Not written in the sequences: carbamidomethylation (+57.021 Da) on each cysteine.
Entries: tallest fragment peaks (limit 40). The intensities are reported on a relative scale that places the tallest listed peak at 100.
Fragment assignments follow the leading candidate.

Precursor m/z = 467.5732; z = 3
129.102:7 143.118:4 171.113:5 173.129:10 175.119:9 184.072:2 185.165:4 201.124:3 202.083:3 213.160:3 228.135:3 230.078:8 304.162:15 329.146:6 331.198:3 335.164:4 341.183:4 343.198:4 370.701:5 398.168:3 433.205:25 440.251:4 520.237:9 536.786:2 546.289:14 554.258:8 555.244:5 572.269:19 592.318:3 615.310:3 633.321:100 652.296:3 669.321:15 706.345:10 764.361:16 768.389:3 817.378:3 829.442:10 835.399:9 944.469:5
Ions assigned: 175.12 (y1), 304.16 (y2), 433.21 (y3), 546.29 (y4), 633.32 (y5), 829.44 (y7), 944.47 (y8), 536.79 (y9++), 230.08 (b2), 329.15 (b3), 572.27 (b5), 669.32 (b6), 335.16 (b6++), 768.39 (b7), 615.31 (y5-H2O), 554.26 (b5-H2O), 555.24 (b5-NH3), 652.30 (b6-NH3), 202.08 (a2), 173.13 (SI-CO internal), 201.12 (SI internal), 341.18 (KDP internal), 343.20 (DVK internal), 440.25 (VKDP internal)
Best candidate: NDVKDPVSIEER - 99%
Modified residues: none
Chemical formula: C58H97N17O23
Precursor error: +2.5 ppm
Explained intensity: 76%
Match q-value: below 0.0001
Protein: Eukaryotic translation initiation factor 3 subunit B (Eif3b, A0A3L7HQ14)

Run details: Species: Cricetulus griseus. Cells treated briefly with cycloheximide, pelleted, RIPA lysis with sonication, semi-automated SP3 tryptic digestion; nano-LC C18 (50 cm PepMap) 140 min gradient, Orbitrap Eclipse positive-mode DDA with HCD, Orbitrap MS2. Experimental condition: strain: CHO-K1GS (non-antibody producing); material: cell pellet; medium: CD FortiCHO with 4 mM L-glutamine; treatment: cycloheximide before harvest; dose: 100 µg/ml for 5 min; time: 96 h (exponential phase). For digestion, trypsin was used. Mass spectrometer Orbitrap Eclipse, fragmentation HCD.